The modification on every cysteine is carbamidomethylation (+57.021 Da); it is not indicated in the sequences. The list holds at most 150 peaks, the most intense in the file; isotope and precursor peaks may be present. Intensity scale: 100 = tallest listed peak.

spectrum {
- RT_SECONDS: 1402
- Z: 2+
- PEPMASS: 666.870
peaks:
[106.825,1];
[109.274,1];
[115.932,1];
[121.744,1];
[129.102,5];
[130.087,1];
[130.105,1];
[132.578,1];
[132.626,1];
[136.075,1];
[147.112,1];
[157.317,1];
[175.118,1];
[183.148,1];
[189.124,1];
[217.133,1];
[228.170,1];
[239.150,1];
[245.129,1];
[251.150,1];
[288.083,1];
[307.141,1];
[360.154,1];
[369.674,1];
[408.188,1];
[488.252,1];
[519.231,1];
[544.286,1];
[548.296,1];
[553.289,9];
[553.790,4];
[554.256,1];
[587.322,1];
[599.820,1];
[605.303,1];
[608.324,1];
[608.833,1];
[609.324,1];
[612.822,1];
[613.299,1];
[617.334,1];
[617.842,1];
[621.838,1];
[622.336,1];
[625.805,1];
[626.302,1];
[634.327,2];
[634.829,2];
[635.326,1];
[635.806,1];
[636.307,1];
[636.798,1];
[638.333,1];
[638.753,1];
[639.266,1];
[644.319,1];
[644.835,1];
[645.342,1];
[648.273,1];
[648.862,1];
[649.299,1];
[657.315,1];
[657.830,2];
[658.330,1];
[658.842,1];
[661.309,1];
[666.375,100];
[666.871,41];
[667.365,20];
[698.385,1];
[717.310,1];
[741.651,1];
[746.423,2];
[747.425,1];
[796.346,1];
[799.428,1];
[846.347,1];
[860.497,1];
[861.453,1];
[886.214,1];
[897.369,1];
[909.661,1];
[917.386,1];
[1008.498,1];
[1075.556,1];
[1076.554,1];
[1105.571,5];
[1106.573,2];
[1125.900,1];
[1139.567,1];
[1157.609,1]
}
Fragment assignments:
  666.871 precursor²⁺
  553.289 y9²⁺
  129.102 y1-H2O
  1105.571 y9
  553.790 y9²⁺ isotope
  746.423 y6
  1106.573 y9 isotope
  228.170 b2
  617.334 y10²⁺
  747.425 y6 isotope
  360.154 int(PFD)
  861.453 y7
  587.322 b5
  147.112 y1
  217.133 int(PF-CO)
  408.188 y3
  698.385 int(PFDPKI)
  245.129 int(PF)
  1008.498 y8
  544.286 y9-H2O²⁺
  307.141 y2
  608.324 y10-H2O²⁺
  488.252 int(KPFD)
  130.105 y1-H2O isotope
  130.087 y1-NH3
Match: VKPFDPKITCK 0.99
Mods: only the fixed ones
Molecular formula: C61H101N15O16S
Calculated mass: 1331.7271 Da
Intensity explained: 35%
Stretches of unproven order: P6-I8

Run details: The sample: run type: standard. Spectra were acquired by HCD fragmentation. Material: synthetic peptides.